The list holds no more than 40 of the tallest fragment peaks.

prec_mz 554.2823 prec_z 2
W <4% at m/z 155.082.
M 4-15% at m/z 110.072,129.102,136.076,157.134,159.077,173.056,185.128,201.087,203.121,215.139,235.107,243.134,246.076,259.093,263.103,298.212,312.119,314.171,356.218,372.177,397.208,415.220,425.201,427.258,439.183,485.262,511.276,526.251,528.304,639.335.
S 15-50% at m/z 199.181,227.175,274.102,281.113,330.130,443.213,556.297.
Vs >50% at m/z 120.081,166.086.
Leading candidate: ILEEAITGDF [99%]
Error: +0.4 ppm
Explained intensity: 86%
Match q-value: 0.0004
Precursor neutral mass: 1106.550 Da
Order not shown by the fragments: T7-G8
Peaks accounted for: y1+ 166.09, y2+ 281.11, y4+ 439.18, b2+ 227.18, b3+ 356.22, b4+ 485.26, b5+ 556.30, y2-H2O+ 263.10, a2+ 199.18, a5+ 528.30, AI-CO internal 157.13, TG internal 159.08, GD internal 173.06, AI internal 185.13, EA internal 201.09, IT internal 215.14, LE internal 243.13, EE internal 259.09, TGD internal 274.10, EEA-H2O internal 312.12, EAI internal 314.17, EEA internal 330.13, LEE internal 372.18, EAIT internal 415.22, LEEA internal 443.21, imm. F 120.08

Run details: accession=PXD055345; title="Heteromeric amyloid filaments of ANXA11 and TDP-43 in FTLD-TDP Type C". The sample derives from Homo sapiens. Recorded for this sample: material: prefrontal cortex, sarkosyl-insoluble filament extract; clinical group: FTLD-TDP type C; extract: sarkosyl-insoluble, chymotrypsin digest; fraction: 3. Digestion was done with chymotrypsin. The spectra come from Q Exactive Plus, and fragmentation was by HCD.